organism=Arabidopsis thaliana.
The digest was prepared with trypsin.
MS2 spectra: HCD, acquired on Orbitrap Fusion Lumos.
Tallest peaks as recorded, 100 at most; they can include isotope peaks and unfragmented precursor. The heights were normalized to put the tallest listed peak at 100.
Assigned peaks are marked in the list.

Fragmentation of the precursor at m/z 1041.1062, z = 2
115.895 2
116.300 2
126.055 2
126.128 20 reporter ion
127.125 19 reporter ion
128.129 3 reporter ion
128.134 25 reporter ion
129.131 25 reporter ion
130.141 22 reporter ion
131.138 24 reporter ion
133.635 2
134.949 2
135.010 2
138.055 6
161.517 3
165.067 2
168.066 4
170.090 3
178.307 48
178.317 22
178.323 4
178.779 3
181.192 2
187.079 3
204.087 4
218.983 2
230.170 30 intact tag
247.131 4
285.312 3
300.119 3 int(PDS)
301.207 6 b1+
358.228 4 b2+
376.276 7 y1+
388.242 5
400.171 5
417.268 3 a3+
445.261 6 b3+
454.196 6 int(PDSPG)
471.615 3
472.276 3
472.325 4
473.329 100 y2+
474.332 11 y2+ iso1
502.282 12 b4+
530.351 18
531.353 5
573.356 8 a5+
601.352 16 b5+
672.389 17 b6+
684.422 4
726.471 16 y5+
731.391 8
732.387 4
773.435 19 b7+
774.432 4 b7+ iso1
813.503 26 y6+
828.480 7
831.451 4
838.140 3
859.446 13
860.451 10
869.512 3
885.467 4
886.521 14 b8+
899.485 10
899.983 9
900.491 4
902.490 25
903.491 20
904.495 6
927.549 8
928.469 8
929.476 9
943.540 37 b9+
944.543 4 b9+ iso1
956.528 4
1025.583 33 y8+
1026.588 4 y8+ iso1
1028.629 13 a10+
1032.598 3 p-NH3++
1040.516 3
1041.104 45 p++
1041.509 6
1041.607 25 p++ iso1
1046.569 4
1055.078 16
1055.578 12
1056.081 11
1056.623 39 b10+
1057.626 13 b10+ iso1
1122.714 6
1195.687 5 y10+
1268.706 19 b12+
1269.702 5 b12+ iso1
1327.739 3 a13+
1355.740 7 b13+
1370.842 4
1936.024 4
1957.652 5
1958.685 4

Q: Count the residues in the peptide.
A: Number of residues: 18.

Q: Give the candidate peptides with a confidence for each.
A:
* [+229.1629]-AGSGVATLGLPDSPGVPK[+229.1629] (98%)

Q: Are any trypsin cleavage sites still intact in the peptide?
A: It has none.